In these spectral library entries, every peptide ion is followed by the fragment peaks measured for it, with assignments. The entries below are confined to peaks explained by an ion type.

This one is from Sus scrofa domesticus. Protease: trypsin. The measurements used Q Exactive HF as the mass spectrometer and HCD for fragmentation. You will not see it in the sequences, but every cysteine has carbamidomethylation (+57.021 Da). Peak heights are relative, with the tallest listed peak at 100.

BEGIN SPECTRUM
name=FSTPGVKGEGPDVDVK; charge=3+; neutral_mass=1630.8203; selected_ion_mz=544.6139
1043.537[6.8] "y10"
915.439[16.1] "y9"
729.371[8.6] "y7"
648.846[18.8] "y13++"
600.317[7.1] "y12++"
522.273[6.3] "y10++"
460.279[5.8] "y4"
432.898[8.9] "y13+++"
361.207[5.9] "y3"
254.150[8.2] "PGV internal"
246.181[33.3] "y2"
235.107[6.5] "b2"
217.097[18.0] "b2-H2O"
207.112[15.8] "a2"
147.113[31.0] "y1"
130.086[12.6] "y1-NH3"
129.102[36.5] "y1-H2O"
120.081[100.0] "immonium F"
END SPECTRUM
Posterior probability: 99%

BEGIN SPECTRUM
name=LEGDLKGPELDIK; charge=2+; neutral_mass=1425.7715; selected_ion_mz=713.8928
1184.659[34.4] "y11"
1167.582[61.8] "b11"
899.510[33.5] "y8"
771.423[62.9] "y7"
415.181[47.2] "b4"
260.197[88.6] "y2"
243.134[40.0] "b2"
215.139[52.9] "a2"
147.113[93.0] "y1"
130.087[41.2] "y1-NH3"
129.102[100.0] "y1-H2O"
END SPECTRUM
Posterior probability: 99%